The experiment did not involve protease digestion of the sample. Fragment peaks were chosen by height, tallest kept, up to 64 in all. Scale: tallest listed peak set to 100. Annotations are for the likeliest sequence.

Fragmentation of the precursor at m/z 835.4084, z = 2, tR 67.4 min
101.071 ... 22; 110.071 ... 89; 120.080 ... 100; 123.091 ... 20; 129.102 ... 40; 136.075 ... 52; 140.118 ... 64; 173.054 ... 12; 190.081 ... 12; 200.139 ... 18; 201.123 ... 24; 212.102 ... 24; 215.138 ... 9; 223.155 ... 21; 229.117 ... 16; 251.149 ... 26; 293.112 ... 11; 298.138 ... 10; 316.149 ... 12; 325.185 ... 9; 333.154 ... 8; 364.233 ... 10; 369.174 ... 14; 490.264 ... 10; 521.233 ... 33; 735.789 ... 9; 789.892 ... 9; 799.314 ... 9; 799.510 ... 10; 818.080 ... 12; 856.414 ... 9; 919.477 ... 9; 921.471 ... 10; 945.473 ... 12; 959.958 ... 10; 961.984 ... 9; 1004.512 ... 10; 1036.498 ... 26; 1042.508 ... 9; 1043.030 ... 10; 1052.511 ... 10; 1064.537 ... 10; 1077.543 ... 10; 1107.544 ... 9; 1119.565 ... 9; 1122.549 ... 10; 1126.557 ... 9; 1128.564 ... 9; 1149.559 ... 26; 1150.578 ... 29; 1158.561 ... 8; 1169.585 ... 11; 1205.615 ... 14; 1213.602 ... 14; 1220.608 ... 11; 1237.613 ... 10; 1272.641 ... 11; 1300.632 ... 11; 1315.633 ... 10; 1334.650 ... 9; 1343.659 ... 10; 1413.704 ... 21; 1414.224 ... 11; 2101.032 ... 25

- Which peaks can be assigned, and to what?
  {"190.081": "y2 +NG", "521.233": "y5 +PSF", "1077.543": "y10", "229.117": "b2 +DL", "316.149": "b3 +S", "921.471": "b8", "1036.498": "b9 +D", "1149.559": "b10 +L", "173.054": "y2-NH3", "298.138": "b3-H2O", "1315.633": "b12-H2O", "201.123": "a2", "120.080": "immonium F", "136.075": "immonium Y"}

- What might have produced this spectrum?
  DLSYNSIKDLPSFNG
Confidence: very strong